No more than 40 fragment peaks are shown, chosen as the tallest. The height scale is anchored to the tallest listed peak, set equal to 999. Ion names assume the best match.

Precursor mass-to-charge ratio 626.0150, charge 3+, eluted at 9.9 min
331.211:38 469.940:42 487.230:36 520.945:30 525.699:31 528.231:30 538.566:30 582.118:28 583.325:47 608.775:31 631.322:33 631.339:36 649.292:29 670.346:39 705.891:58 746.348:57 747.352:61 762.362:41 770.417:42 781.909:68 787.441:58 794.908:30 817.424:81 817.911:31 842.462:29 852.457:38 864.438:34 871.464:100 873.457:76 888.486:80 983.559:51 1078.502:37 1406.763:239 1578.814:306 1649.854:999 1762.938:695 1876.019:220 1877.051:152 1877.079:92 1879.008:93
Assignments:
787.441,y6
888.486,y7 +T
1406.763,y11
1578.814,y13 +GD
1649.854,y14 +A
1762.938,y15 +L
770.417,y6-NH3
871.464,y7-NH3
983.559,y8-H2O
631.322,y10-NH3²⁺
873.457,y15-NH3²⁺
842.462,b15-H2O²⁺
1876.019,p
Match: ILAGDKNYITVDELRR
Conf.: fairly high, 90%
Modifications: none
Molecular formula: C82H138N24O26
Explained intensity: 69%
Cleavages seen: 6 of 15
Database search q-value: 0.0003
Measured neutral mass: 1875.023 Da

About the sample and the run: For digestion, trypsin was used.